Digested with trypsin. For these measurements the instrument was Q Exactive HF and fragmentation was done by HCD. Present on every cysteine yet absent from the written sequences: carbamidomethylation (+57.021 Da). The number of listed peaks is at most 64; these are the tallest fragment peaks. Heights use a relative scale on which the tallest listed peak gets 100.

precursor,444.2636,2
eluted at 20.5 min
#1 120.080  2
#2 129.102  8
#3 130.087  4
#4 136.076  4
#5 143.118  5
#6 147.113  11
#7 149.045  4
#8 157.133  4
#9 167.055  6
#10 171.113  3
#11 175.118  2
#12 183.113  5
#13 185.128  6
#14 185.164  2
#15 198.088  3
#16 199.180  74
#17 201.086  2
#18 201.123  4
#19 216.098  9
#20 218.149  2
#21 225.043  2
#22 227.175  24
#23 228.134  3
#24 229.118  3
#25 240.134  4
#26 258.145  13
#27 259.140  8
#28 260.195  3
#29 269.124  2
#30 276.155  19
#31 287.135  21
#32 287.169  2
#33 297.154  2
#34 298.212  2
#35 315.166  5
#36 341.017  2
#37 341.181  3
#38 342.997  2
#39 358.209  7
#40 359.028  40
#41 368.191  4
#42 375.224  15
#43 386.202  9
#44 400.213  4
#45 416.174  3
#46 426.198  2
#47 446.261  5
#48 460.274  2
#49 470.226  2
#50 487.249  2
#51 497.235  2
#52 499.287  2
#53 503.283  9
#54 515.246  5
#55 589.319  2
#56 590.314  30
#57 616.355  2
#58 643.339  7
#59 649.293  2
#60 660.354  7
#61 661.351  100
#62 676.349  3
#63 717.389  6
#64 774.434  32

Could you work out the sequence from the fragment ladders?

The precursor at m/z 444.2636, charge 2+, has a neutral mass of 886.513 Da.

y series, C-terminal residue first, counted from water plus a proton (19.018):
y1 147.113: +128.095 = K
y2 276.155: +129.042 = E
y3 375.224: +99.069 = V
y4 446.261: +71.037 = A
y5 503.283: +57.022 = G
y6 590.314: +87.031 = S
y7 661.351: +71.037 = A
y8 774.434: +113.083 = L/I
Mass difference, last y ion to MH+: 113.09 = L/I

Beginning at a proton (1.007), read the b ions from the N-terminus:
b2 227.175: +226.168 = perhaps L/I + L/I
b3 298.212: +71.037 = A

The peptide in the match is ILASGAVEK, at 886.512 Da by calculation. Note that the steps do not separate L from I.

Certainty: confident, 99%
Assignments:
661.351  y7
199.180  a2
774.434  y8
590.314  y6
227.175  b2
287.135  internal-ASGA
276.155  y2
375.224  y3
258.145  y2-H2O
147.113  y1
503.283  y5
216.098  internal-ASG
129.102  y1-H2O
643.339  y7-H2O
185.128  internal-LA
315.166  internal-SGAV
143.118  internal-AV-CO
446.261  y4
130.087  y1-NH3
157.133  internal-LA-CO
201.123  internal-VE-CO
228.134  internal-GAV
171.113  internal-AV
198.088  internal-ASG-H2O
229.118  internal-VE
298.212  b3